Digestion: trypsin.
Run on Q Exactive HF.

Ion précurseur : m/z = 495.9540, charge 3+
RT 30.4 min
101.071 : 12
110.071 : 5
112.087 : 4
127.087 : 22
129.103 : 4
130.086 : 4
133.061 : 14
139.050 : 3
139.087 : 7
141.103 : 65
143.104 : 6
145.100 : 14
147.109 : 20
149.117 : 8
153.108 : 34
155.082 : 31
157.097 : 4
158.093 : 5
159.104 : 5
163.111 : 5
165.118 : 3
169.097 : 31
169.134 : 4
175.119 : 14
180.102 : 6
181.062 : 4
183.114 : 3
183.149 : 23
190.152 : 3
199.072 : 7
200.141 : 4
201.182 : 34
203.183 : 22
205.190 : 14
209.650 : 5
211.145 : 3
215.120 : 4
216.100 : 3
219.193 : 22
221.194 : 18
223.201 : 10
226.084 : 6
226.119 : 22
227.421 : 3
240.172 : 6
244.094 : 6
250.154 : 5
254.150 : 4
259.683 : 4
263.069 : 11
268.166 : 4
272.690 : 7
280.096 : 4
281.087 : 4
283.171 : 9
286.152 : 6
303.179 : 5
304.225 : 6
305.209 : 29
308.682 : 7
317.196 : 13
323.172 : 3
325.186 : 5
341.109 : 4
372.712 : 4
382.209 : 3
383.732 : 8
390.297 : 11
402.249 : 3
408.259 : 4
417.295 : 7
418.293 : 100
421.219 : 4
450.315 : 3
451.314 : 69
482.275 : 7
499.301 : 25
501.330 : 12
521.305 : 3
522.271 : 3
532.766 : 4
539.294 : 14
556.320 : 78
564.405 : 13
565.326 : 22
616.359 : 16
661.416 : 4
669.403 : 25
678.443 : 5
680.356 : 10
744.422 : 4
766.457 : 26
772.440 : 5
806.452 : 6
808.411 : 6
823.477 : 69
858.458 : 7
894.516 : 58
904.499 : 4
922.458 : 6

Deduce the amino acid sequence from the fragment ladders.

A precursor at m/z 495.9540 with charge 3+ means a neutral mass of 1484.840 Da.

The y series is read from the C-terminus and starts from water plus a proton (19.018):
y1 451.314: +432.296 = K(+304.21)
y2 564.405: +113.091 = L/I
y3 678.443: +114.038 = N
Intact peptide (MH+) less the final y ion: 807.40 = a gap (residues unknown)

b-ion series, N-terminus onward, starting at 1.007 (a proton):
b1 418.293: +417.286 = L/I with the terminal +304.21
b2 565.326: +147.033 = M(+15.99)
b3 680.356: +115.030 = D
b4 808.411: +128.055 = Q
b5 922.458: +114.047 = N
MH+ less water exceeds the last b ion by 545.38, corresponding to a gap (could be K(+304.21) + L/I, in either order)

Peptide matched to the spectrum: [+304.2054]-LM[+15.9949]DQNLK[+304.2054], computed mass 1484.848 Da. Caveat: nothing in these steps tells L from I.

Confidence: secure, 99%
Fragment assignments:
b1 418.29
y1 451.31
tag ion 305.21
b2 565.33
b3-CH4SO 616.36
y2 564.41
b2-CH4SO 501.33
immonium Q 101.07
a1 390.30
b3 680.36
b5-CH4SO 858.46
b5 922.46
b4 808.41
y3 678.44
y5-NH3 904.50
y3-NH3 661.42